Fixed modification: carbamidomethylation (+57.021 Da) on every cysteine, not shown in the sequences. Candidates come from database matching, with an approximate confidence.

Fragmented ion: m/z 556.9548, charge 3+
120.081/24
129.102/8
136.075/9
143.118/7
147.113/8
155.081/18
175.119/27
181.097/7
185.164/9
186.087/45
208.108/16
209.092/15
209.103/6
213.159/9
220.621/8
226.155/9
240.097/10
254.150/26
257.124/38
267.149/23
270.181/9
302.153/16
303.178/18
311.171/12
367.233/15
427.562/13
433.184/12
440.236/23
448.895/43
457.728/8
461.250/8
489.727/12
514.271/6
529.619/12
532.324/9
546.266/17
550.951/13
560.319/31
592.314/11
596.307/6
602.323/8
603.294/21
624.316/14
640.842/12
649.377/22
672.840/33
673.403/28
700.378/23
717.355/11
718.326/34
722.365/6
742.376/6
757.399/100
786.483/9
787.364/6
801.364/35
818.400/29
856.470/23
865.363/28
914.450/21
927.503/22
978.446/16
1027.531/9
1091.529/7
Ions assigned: 175.119 -> y1 +R; 303.178 -> y2 +Q; 440.236 -> y3 +H; 220.621 -> y3(2+); 603.294 -> y4 +Y; 302.153 -> y4(2+); 718.326 -> y5 +D; 865.363 -> y6 +M[Oxidation]; 433.184 -> y6(2+); 978.446 -> y7 +L; 489.727 -> y7(2+); 1091.529 -> y8 +L; 546.266 -> y8(2+); 624.316 -> y10(2+) +GV; 672.840 -> y11(2+) +P; 448.895 -> y11(3+); 514.271 -> y13(3+) +PV; 801.364 -> y6-64; 914.450 -> y7-64; 457.728 -> y7-64(2+); 1027.531 -> y8-64; 592.314 -> y10-64(2+); 640.842 -> y11-64(2+); 208.108 -> b2-18; 209.092 -> b2-17; 461.250 -> b5-18; 560.319 -> b6-18; 673.403 -> b7-18; 786.483 -> b8-18; 550.951 -> precursor-18(3+); 254.150 -> int VPG; 270.181 -> int GVL; 367.233 -> int PGVL; 136.075 -> imm(Y)
Sequence: QPVPGVLLM[Oxidation]DYHQR (firm)
PTMs: oxidation on M9; Intensity explained: 53%; Bonds covered: 11 of 13; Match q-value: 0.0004; Order not fixed by the main ion series: P2-V3, G5-V6

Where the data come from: enzyme=trypsin. What were the spectra measured on? Orbitrap Fusion.